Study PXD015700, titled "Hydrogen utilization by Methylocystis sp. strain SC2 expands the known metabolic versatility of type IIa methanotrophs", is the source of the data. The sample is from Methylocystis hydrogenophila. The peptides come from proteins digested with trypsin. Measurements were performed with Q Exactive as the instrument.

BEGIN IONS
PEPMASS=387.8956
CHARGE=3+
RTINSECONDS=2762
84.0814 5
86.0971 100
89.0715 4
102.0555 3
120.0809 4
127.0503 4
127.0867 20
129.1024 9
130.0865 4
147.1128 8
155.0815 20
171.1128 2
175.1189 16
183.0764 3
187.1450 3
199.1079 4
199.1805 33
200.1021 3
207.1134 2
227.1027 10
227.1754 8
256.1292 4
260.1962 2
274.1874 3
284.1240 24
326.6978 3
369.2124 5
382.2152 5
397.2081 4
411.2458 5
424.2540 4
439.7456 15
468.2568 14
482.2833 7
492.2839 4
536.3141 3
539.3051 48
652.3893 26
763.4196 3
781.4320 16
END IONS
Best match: ILGPEIGAHVR
Certainty: confident
Chemical formula: C52H88N16O14; Share of listed intensity explained: 84%; Bond coverage: 9 of 10; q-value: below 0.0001; Precursor neutral mass: 1160.665 Da; Order taken from the database: none
Identified fragments: 86.0971 = immonium L/I | 102.0555 = immonium E | 127.0867 = int GP-CO | 155.0815 = int GP | 171.1128 = int LG | 175.1189 = y1 | 199.1079 = int PE-CO | 199.1805 = a2 | 227.1027 = int PE | 227.1754 = b2 | 274.1874 = y2 | 284.1240 = int GPE | 326.6978 = y6 2+ | 397.2081 = int LGPE | 411.2458 = y3 | 439.7456 = y8 2+ | 468.2568 = y9 2+ | 482.2833 = y4 | 492.2839 = b5-H2O | 539.3051 = y5 | 652.3893 = y6 | 763.4196 = y7-H2O | 781.4320 = y7